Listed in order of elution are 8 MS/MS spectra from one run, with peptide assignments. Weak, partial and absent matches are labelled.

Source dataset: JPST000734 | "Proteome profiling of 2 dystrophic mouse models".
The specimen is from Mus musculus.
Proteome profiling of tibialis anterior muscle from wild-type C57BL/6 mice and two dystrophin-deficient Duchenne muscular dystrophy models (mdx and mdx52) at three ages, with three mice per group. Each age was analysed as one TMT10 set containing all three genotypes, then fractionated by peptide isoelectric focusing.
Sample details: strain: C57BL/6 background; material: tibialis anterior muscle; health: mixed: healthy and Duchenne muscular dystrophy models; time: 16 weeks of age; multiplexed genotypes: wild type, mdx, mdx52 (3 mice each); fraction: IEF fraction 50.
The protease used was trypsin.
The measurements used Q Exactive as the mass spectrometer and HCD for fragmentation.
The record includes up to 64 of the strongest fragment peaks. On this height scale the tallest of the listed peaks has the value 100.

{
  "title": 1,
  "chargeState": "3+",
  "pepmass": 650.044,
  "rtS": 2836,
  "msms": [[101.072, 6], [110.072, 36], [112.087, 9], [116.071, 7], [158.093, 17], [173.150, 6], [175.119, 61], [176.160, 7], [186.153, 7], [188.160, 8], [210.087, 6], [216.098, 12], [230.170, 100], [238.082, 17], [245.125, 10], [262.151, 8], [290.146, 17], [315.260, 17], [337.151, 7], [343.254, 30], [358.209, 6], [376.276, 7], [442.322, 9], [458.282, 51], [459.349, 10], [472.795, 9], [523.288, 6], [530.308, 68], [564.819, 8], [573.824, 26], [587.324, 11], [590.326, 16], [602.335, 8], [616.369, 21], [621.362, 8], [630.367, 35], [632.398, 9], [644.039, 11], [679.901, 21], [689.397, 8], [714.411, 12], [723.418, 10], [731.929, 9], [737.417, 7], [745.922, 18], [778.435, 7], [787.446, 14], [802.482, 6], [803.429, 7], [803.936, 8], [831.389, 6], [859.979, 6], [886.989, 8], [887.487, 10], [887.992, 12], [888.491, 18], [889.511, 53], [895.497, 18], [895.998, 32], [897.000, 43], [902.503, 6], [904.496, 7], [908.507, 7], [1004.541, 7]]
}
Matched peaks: 175.119 = y1 +R | 262.151 = y2 +S | 590.326 = y5 +SQL | 689.397 = y6 +V | 802.482 = y7 +L | 889.511 = y8 +S | 1004.541 = y9 +D | 745.922 = y11^2 +EK[TMT6plex] | 803.429 = y12^2 +D | 343.254 = b1 +[TMT6plex]-L | 458.282 = b2 +D | 587.324 = b3 +E | 472.795 = b4^2 +K[TMT6plex] | 530.308 = b5^2 +D | 573.824 = b6^2 +S | 630.367 = b7^2 +L | 679.901 = b8^2 +V | 723.418 = b9^2 +S | 787.446 = b10^2 +Q | 158.093 = y1-NH3 | 245.125 = y2-NH3 | 358.209 = y3-NH3 | 564.819 = b6-H2O^2 | 621.362 = b7-H2O^2 | 714.411 = b9-H2O^2 | 778.435 = b10-H2O^2 | 315.260 = a1 | 644.039 = prec-H2O^3 | 216.098 = int SQ | 602.335 = int DEK[TMT6plex] | 101.072 = immonium Q | 112.087 = immonium R-NH3 | 230.170 = tag ion | 803.936 = y12^2 isotope
First choice: [TMT6plex]-LDEK[TMT6plex]DSLVSQLSR
Match probability: 99%
PTMs: a TMT 6/10/11-plex tag on the N-terminus and a TMT 6/10/11-plex tag on K4

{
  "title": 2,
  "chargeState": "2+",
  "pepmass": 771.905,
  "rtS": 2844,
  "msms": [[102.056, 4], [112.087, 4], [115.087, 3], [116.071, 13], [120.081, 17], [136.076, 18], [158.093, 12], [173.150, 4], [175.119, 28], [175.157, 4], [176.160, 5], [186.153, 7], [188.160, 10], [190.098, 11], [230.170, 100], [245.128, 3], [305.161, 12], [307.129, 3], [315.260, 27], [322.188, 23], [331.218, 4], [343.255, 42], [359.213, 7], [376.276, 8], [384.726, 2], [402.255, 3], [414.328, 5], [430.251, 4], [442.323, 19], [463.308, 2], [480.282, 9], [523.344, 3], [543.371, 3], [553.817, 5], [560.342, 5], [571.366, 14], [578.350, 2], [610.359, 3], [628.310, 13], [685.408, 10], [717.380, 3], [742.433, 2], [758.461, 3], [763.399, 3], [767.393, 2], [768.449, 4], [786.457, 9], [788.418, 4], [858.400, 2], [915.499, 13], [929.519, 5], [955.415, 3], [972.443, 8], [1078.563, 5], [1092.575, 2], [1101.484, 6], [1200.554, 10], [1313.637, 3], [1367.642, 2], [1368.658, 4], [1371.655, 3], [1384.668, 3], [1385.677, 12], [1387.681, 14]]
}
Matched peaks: 175.119 = y1 +R | 322.188 = y2 +F | 628.310 = y4 +YE[Methyl] | 858.400 = y6 +TE | 972.443 = y7 +N | 1101.484 = y8 +E | 1200.554 = y9 +V | 343.255 = b1 +[TMT6plex]-L | 442.323 = b2 +V | 571.366 = b3 +E | 685.408 = b4 +N | 786.457 = b5 +T | 915.499 = b6 +E | 1078.563 = b7 +Y | 158.093 = y1-NH3 | 305.161 = y2-NH3 | 955.415 = y7-NH3 | 768.449 = b5-H2O | 315.260 = a1 | 414.328 = a2 | 543.371 = a3 | 758.461 = a5 | 763.399 = prec-NH3^2 | 307.129 = int YE[Methyl] | 102.056 = immonium E | 112.087 = immonium R-NH3 | 120.081 = immonium F | 136.076 = immonium Y | 230.170 = tag ion
First choice: [TMT6plex]-LVENTEYE[Methyl]FR
Match probability: 90%
PTMs: a TMT 6/10/11-plex tag on the N-terminus and methylation on E8

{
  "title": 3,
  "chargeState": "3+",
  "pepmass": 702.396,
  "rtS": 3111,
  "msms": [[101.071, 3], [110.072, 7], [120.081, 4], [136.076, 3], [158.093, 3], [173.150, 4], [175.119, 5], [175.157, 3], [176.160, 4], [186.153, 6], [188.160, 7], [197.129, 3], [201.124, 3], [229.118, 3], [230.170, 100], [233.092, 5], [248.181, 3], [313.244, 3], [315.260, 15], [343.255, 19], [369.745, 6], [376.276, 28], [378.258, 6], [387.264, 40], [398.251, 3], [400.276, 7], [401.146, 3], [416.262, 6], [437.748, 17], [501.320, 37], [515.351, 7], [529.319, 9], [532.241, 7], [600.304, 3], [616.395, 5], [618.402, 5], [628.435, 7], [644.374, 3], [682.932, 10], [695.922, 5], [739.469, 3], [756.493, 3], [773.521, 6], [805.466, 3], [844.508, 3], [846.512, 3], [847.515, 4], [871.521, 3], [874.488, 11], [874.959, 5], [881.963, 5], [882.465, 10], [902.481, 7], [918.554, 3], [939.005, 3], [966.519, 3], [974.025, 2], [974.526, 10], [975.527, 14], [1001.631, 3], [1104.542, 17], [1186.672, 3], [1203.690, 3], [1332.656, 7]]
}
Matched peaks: 376.276 = y1 +K[TMT6plex] | 773.521 = y4 +QLR | 387.264 = y4^2 | 1001.631 = y6 +LD | 501.320 = y6^2 | 1203.690 = y8 +SD | 881.963 = y13^2 | 343.255 = b1 +[TMT6plex]-I | 400.276 = b2 +G | 529.319 = b3 +E | 902.481 = b6 +D[Dehydrated]YI | 1104.542 = b8 +SD | 1332.656 = b10 +LD | 515.351 = y2-NH3 | 628.435 = y3-NH3 | 756.493 = y4-NH3 | 871.521 = y5-NH3 | 1186.672 = y8-NH3 | 315.260 = a1 | 874.488 = a6 | 201.124 = int IS | 229.118 = int DL | 398.251 = int QLR | 101.071 = immonium Q | 136.076 = immonium Y | 230.170 = tag ion | 882.465 = y13^2 isotope
First choice: [TMT6plex]-IGED[Dehydrated]YISDLDQLRK[TMT6plex]
Match probability: 85%
PTMs: a TMT 6/10/11-plex tag on the N-terminus, dehydration on D4 and a TMT 6/10/11-plex tag on K14

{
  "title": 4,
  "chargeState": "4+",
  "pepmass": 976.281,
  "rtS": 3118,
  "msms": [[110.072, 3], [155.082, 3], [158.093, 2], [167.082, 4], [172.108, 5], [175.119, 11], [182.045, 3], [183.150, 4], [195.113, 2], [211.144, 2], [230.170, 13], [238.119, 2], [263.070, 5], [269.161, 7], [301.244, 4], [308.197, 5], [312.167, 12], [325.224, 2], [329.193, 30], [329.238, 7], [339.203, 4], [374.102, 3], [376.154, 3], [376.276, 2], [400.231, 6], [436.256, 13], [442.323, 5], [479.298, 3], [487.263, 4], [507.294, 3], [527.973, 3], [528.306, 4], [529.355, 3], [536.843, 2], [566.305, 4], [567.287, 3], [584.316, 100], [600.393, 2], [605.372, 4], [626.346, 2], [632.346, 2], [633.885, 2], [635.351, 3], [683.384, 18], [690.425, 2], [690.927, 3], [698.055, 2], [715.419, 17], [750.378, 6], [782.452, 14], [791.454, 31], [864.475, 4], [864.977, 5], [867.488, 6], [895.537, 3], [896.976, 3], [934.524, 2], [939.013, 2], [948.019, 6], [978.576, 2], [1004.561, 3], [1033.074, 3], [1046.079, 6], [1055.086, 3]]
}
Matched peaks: 175.119 = y1 +R | 329.193 = y3 +PG | 400.231 = y4 +A | 487.263 = y5 +S | 584.316 = y6 +P | 683.384 = y7 +V | 782.452 = y8 +V | 895.537 = y9 +I | 329.238 = b1 +[TMT6plex]-V | 442.323 = b2 +L | 529.355 = b3 +S | 600.393 = b4 +A | 715.419 = b5 +N[Deamidated] | 536.843 = b6^2 +K[TMT6plex] | 605.372 = b7^2 +H | 633.885 = b8^2 +G | 690.425 = b9^2 +L | 791.454 = b11^2 +SD | 527.973 = b11^3 | 948.019 = b14^2 +PSE | 632.346 = b14^3 | 1004.561 = b15^2 +I | 1055.086 = b16^2 +T | 158.093 = y1-NH3 | 312.167 = y3-NH3 | 566.305 = y6-H2O | 567.287 = y6-NH3 | 978.576 = y10-CH4SO | 939.013 = b14-H2O^2 | 1046.079 = b16-H2O^2 | 301.244 = a1 | 155.082 = int PG | 183.150 = int PI-CO | 195.113 = int PP | 211.144 = int PI | 263.070 = int DM[Oxidation] | 308.197 = int PPI | 339.203 = int PIQ | 376.154 = int DM[Oxidation]I | 436.256 = int PPIQ | 507.294 = int PPIQA | 635.351 = int PPIQAQ | 110.072 = immonium H | 230.170 = tag ion | 528.306 = b11^3 isotope | 690.927 = b9^2 isotope
First choice: [TMT6plex]-VLSAN[Deamidated]K[TMT6plex]HGLSDPSEITPPIQAQDM[Oxidation]IVVPSAPGR via the M+2 peak
Match probability: 90%
PTMs: a TMT 6/10/11-plex tag on the N-terminus, deamidation on N5, a TMT 6/10/11-plex tag on K6 and oxidation on M24

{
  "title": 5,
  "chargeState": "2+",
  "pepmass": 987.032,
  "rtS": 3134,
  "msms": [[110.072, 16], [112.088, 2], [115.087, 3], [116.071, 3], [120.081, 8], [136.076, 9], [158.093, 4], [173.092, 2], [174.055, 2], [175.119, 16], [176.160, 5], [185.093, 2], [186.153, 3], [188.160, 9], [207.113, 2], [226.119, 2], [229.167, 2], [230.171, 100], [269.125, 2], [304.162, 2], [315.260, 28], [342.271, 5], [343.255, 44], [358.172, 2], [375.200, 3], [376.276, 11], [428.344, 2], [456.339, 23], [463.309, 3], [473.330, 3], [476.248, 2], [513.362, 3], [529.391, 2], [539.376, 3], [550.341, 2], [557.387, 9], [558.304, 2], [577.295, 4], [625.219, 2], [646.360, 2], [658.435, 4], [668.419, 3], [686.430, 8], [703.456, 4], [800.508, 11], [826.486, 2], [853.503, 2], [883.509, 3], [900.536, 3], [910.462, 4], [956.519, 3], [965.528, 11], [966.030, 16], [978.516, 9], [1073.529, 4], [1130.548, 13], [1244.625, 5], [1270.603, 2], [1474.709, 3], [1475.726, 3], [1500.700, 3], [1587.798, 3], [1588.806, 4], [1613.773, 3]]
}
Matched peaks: 175.119 = y1 +R | 304.162 = y2 +E | 375.200 = y3 +A | 476.248 = y4 +T | 577.295 = y5 +T | 910.462 = y8 +SFV | 1073.529 = y9 +Y | 1130.548 = y10 +G | 343.255 = b1 +[TMT6plex]-I | 456.339 = b2 +L | 557.387 = b3 +T | 686.430 = b4 +E | 158.093 = y1-NH3 | 358.172 = y3-NH3 | 539.376 = b3-H2O | 668.419 = b4-H2O | 315.260 = a1 | 428.344 = a2 | 529.391 = a3 | 658.435 = a4 | 173.092 = int TA | 112.088 = immonium R-NH3 | 120.081 = immonium F | 136.076 = immonium Y | 230.171 = tag ion
First choice: [TMT6plex]-ILTERGYSFVTTAER via the M+1 peak
Match probability: 90%
PTMs: a TMT 6/10/11-plex tag on the N-terminus

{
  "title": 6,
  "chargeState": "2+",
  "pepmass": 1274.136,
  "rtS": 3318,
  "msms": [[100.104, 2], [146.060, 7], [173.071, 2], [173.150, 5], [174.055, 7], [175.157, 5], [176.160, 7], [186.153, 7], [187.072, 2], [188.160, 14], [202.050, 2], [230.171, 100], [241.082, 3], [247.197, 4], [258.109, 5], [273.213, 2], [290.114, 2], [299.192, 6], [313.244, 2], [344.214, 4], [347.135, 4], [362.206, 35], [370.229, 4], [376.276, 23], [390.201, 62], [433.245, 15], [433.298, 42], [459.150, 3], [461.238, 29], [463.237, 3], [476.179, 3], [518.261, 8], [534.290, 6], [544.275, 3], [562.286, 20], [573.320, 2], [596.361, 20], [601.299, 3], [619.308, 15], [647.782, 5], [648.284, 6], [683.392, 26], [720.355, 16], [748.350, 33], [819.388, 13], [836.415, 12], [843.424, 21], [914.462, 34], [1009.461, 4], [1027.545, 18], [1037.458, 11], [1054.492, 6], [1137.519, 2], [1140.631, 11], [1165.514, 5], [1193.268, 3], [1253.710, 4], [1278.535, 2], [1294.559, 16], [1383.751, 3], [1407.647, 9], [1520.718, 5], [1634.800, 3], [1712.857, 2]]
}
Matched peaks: 376.276 = y1 +K[TMT6plex] | 433.298 = y2 +G | 596.361 = y3 +Y | 683.392 = y4 +S | 843.424 = y5 +C[Carbamidomethyl] | 914.462 = y6 +A | 1027.545 = y7 +L | 1140.631 = y8 +L | 1253.710 = y9 +I | 390.201 = b1 +[TMT6plex]-C[Carbamidomethyl] | 461.238 = b2 +A | 562.286 = b3 +T | 619.308 = b4 +G | 748.350 = b5 +E | 819.388 = b6 +A | 1037.458 = b7 +W[Dioxidation] | 1165.514 = b8 +Q | 1294.559 = b9 +E | 1407.647 = b10 +I | 1520.718 = b11 +L | 544.275 = b3-H2O | 601.299 = b4-H2O | 362.206 = a1 | 433.245 = a2 | 534.290 = a3 | 720.355 = a5 | 1009.461 = a7 | 1137.519 = a8 | 187.072 = int GE | 258.109 = int QE | 290.114 = int AW[Dioxidation] | 347.135 = int W[Dioxidation]Q | 476.179 = int W[Dioxidation]QE | 230.171 = tag ion
First choice: [TMT6plex]-C[Carbamidomethyl]ATGEAW[Dioxidation]QEILLAC[Carbamidomethyl]SYGK[TMT6plex]
Match probability: 90%
PTMs: a TMT 6/10/11-plex tag on the N-terminus, carbamidomethylation on C1, dioxidation on W7, carbamidomethylation on C14 and a TMT 6/10/11-plex tag on K18

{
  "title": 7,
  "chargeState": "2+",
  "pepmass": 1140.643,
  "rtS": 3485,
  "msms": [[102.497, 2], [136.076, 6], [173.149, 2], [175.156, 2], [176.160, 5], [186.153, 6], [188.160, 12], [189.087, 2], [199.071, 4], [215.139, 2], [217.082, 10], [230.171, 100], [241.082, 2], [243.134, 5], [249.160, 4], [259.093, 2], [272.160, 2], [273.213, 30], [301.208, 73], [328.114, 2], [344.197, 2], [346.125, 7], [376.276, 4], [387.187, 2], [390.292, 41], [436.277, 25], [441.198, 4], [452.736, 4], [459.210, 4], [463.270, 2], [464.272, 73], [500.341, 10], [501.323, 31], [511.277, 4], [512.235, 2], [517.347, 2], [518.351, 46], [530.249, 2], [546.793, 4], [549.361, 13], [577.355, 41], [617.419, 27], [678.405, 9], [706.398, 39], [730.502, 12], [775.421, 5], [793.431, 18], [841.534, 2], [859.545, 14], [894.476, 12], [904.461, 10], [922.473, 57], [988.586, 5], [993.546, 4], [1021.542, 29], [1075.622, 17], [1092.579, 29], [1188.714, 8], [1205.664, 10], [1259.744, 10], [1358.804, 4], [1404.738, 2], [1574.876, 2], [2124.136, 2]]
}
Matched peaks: no assignments
First choice: no peptide assigned

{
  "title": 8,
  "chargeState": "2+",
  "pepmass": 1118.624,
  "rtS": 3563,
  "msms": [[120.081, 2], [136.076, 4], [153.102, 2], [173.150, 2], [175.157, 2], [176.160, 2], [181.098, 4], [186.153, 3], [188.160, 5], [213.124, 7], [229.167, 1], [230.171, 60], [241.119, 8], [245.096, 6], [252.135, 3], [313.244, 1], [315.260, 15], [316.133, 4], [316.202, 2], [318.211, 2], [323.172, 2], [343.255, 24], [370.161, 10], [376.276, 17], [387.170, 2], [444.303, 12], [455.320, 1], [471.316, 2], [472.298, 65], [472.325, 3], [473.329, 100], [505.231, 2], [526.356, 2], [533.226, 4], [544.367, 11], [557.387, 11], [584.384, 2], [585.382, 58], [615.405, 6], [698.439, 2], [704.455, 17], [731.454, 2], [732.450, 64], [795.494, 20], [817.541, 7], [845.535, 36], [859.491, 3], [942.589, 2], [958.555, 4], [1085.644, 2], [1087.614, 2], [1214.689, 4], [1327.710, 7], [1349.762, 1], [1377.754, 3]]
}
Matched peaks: 376.276 = y1 +K[TMT6plex] | 473.329 = y2 +P | 544.367 = y3 +A | 615.405 = y4 +A | 859.491 = y6 +PM[Oxidation] | 343.255 = b1 +[TMT6plex]-L | 472.298 = b2 +E | 585.382 = b3 +L | 732.450 = b4 +F | 845.535 = b5 +L | 942.589 = b6 +P | 1085.644 = b7 +E[Methyl] | 1214.689 = b8 +E | 1377.754 = b9 +Y | 455.320 = y2-H2O | 526.356 = y3-H2O | 698.439 = y5-CH4SO | 795.494 = y6-CH4SO | 958.555 = y7-CH4SO | 1327.710 = y10-CH4SO | 315.260 = a1 | 444.303 = a2 | 557.387 = a3 | 704.455 = a4 | 817.541 = a5 | 1349.762 = a9 | 213.124 = int PE[Methyl]-CO | 241.119 = int PE[Methyl] | 245.096 = int PM[Oxidation] | 316.133 = int PM[Oxidation]A | 370.161 = int PE[Methyl]E | 387.170 = int PM[Oxidation]AA | 533.226 = int PE[Methyl]EY | 120.081 = immonium F | 136.076 = immonium Y | 230.171 = tag ion
First choice: [TMT6plex]-LELFLPE[Methyl]EYPM[Oxidation]AAPK[TMT6plex]
Match probability: 75%
Also possible: [TMT6plex]-LELFLPE[Methyl]EYP[Oxidation]MAAPK[TMT6plex], 10%